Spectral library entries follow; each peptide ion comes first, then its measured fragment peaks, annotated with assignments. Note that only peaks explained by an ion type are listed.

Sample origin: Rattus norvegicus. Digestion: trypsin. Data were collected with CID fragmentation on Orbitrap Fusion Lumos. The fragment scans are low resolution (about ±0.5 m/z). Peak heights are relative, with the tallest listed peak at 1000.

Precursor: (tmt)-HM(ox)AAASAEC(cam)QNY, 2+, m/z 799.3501
	367.3 [31] = b1
	406.2 [25] = y3-H2O
	424.2 [30] = y3
	514.2 [38] = b2
	584.2 [88] = y4
	585.3 [43] = b3
	651.8 [243] = b10^2
	656.3 [88] = b4
	709.1 [1000] = b11^2
	713.2 [27] = y5
	727.4 [186] = b5
	784.3 [28] = y6
	790.7 [373] = p-H2O^2
	814.4 [70] = b6
	867.4 [40] = b7-H2O
	871.3 [60] = y7
	885.5 [129] = b7
	942.4 [38] = y8
	1013.4 [28] = y9
	1014.5 [308] = b8
	1174.5 [102] = b9
	1231.4 [24] = y11
	1302.7 [44] = b10
Estimated probability: 0.99

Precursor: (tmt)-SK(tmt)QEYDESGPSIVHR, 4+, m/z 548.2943
	312.2 [124] = y2
	354.8 [786] = y6^2
	383.3 [253] = y7^2
	411.2 [466] = y3
	412.3 [95] = y3 13C
	426.9 [222] = y8^2
	491.3 [150] = y9^2
	524.2 [348] = y4
	525.3 [125] = y4 13C
	605.5 [862] = b6^2
	611.4 [286] = y5
	612.2 [100] = y5 13C
	670.0 [1000] = b7^2
	708.3 [389] = y6
	709.5 [164] = y6 13C
	713.6 [558] = b8^2
	741.8 [885] = b9^2
	765.4 [129] = y7
	766.4 [75] = y7 13C
Estimated probability: 0.99

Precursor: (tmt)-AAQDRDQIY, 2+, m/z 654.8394
	301.2 [120] = b1
	372.2 [127] = b2
	443.7 [1000] = b6^2
	500.3 [150] = b3
	507.7 [608] = b7^2
	564.3 [689] = b8^2
	615.3 [672] = b4
	646.0 [609] = p-H2O^2
	694.3 [589] = y5
	754.4 [128] = b5-NH3
	809.4 [95] = y6
	869.4 [60] = b6-NH3
	886.4 [114] = b6
	937.4 [70] = y7
	997.5 [195] = b7-NH3
	1008.5 [204] = y8
	1014.5 [67] = b7
Estimated probability: 0.99